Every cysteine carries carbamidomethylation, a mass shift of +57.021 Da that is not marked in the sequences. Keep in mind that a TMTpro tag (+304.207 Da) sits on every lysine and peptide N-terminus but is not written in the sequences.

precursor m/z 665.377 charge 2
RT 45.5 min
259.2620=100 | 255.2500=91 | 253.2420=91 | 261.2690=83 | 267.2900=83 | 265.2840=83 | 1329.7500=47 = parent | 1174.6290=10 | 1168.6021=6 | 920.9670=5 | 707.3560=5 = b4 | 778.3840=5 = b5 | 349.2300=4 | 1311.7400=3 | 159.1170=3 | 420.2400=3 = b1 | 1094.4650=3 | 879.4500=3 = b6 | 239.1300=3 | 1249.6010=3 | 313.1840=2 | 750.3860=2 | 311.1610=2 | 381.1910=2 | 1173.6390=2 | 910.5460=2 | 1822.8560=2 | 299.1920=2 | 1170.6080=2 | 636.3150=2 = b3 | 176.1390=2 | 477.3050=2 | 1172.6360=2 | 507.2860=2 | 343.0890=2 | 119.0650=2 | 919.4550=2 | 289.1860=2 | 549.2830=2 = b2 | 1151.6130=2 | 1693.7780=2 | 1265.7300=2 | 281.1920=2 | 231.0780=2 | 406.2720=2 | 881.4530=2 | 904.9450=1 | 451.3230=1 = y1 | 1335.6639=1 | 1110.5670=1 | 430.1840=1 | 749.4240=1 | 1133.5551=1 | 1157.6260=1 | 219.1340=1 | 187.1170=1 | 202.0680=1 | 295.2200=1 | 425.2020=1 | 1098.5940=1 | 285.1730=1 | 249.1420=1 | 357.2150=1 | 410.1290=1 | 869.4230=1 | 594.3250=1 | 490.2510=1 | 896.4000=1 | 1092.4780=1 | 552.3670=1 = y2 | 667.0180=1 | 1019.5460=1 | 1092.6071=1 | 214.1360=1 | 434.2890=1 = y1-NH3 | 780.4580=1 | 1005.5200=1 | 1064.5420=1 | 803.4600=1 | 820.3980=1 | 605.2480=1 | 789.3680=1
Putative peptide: DESAATK (confidence 90%)
Mods: only the fixed ones; Bonds covered: 6 of 6; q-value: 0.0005; Measured neutral mass: 1328.739 Da; Order taken from the database: none

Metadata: This sample is of Cricetulus griseus origin. The sample: run type: fraction series; strain: CHO-K1 GS; material: cells; extract: tryptic peptides, high pH reversed-phase fraction; fraction: fraction 1. Peptides were generated by digestion with trypsin. Recorded on timsTOF Pro.